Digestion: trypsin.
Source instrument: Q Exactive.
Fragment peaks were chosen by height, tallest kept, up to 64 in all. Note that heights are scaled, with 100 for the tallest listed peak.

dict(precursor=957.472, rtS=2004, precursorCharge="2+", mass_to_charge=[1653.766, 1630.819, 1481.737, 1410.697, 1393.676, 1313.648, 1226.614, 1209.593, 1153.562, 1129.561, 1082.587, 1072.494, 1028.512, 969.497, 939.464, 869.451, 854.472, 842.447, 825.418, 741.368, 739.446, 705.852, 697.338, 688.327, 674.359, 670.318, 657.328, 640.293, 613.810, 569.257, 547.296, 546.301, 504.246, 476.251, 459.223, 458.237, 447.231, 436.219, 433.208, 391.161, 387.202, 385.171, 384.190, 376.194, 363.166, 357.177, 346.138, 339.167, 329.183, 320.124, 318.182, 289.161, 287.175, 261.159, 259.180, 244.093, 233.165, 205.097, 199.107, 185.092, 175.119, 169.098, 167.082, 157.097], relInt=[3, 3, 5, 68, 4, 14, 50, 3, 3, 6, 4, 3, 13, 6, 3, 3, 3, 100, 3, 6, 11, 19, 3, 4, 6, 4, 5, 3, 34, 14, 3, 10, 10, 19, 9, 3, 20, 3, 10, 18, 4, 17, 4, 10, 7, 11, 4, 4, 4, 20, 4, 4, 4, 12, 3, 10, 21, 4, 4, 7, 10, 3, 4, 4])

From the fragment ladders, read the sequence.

A neutral mass of 1912.929 Da follows from the precursor at m/z 957.472 with charge 2+.

Start at 19.018 (water plus a proton) and follow the y series from the C-terminus:
y1 175.119: +156.101 = R
y2 289.161: +114.042 = N
y3 376.194: +87.033 = S
y4 447.231: +71.037 = A
y5 546.301: +99.070 = V
y6 674.359: +128.058 = Q
y8 842.447: +168.088 = a gap that could be A + P
y ion 1028.512: +186.065 = a gap that could be W, or A + D, or E + G
y ion 1129.561: +101.049 = T
y ion 1226.614: +97.053 = P
y ion 1313.648: +87.034 = S
y ion 1410.697: +97.049 = P
y ion 1481.737: +71.040 = A
Intact peptide (MH+) less the final y ion: 432.20 = a gap that this step does not resolve

b ladder from the N-terminus, baseline proton = 1.007:
b2 261.159: +260.152 = a gap that could be F + L/I
b3 318.182: +57.023 = G
b4 433.208: +115.026 = D
b5 504.246: +71.038 = A
b7 688.327: +184.081 = a gap that could be P + S
b ion 1072.494: +384.167 = a gap that this step does not resolve

The steps fix (260.152 Da)GDAPSPT(186.065 Da)(168.088 Da)QVASNR, where a mass stands for residues that they leave open.

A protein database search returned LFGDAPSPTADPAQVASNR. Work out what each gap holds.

LF accounts for the 260.152 gap (calc. 260.152).
AD accounts for the 186.065 gap (calc. 186.064).
PA accounts for the 168.088 gap (calc. 168.090).
Calculated mass 1912.928 Da; observed 1912.929 Da.

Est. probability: 0.99
Labelled peaks: [(175.119, "y1"), (289.161, "y2"), (376.194, "y3"), (447.231, "y4"), (546.301, "y5"), (674.359, "y6"), (842.447, "y8"), (1028.512, "y10"), (1129.561, "y11"), (1226.614, "y12"), (613.810, "y12^2"), (1313.648, "y13"), (657.328, "y13^2"), (1410.697, "y14"), (705.852, "y14^2"), (1481.737, "y15"), (741.368, "y15^2"), (261.159, "b2"), (318.182, "b3"), (433.208, "b4"), (504.246, "b5"), (688.327, "b7"), (1072.494, "b11"), (825.418, "y8-NH3"), (1209.593, "y12-NH3"), (1393.676, "y14-NH3"), (697.338, "y14-NH3^2"), (670.318, "b7-H2O"), (939.464, "b10-H2O"), (233.165, "a2"), (476.251, "a5"), (157.097, "int(PS-CO)"), (167.082, "int(PS-H2O)"), (169.098, "int(AP)"), (185.092, "int(PS)"), (199.107, "int(PT)"), (205.097, "int(FG)"), (244.093, "int(GDA)"), (320.124, "int(FGD)"), (357.177, "int(SPTA)"), (385.171, "int(PTAD)"), (391.161, "int(FGDA)"), (569.257, "int(PSPTAD)")]